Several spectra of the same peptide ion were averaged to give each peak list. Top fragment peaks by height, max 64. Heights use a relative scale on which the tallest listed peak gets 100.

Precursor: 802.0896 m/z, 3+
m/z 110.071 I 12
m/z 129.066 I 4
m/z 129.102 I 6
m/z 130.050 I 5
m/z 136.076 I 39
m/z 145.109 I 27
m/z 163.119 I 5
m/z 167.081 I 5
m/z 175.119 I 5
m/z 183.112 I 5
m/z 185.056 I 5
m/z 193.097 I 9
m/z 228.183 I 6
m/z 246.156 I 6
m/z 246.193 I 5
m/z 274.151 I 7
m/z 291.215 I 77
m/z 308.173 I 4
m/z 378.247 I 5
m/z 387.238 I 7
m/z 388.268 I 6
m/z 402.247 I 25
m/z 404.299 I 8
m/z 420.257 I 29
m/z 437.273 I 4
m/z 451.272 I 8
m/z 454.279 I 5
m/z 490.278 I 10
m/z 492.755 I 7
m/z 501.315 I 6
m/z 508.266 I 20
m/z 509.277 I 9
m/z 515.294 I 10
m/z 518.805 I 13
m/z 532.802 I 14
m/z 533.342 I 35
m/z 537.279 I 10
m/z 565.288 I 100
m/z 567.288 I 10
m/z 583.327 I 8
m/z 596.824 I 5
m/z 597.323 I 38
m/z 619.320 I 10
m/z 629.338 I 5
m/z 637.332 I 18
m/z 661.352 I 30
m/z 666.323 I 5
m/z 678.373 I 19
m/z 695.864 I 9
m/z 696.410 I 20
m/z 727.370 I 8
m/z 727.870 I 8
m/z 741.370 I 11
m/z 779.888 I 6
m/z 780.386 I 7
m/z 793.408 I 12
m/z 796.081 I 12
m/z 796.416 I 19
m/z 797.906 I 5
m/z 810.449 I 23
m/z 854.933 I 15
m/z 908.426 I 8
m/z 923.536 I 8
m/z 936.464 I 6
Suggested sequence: [iTRAQ4plex]-ELQNK[iTRAQ4plex]YEQC[Carbamidomethyl]LNYLEK[iTRAQ4plex], 99%
Mods: an iTRAQ 4-plex tag on the N-terminus, an iTRAQ 4-plex tag on K5, carbamidomethylation on C9 and an iTRAQ 4-plex tag on K15 | Calculated mass: 2403.2470 Da | Cleavages seen: 14 of 14
Assigned peaks: imm Y 136.076, intact tag 145.109, a1 246.156, b1 274.151, y1 291.215, b2 387.238, y2-H2O 402.247, y2 420.257, b5^2 451.272, b3 515.294, b6^2 532.802, y3 533.342, b7^2 597.323, b4 629.338, b8^2 661.352, internal QNK[iTRAQ4plex]Y 678.373, y4 696.410, b9^2 741.370, precursor-H2O^3 796.081, precursor-NH3^3 796.416, b10^2 797.906, y5 810.449, b11^2 854.933, y6 923.536, b12^2 936.464

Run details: The sample originates from Plasmodium falciparum. Fragmentation method: HCD.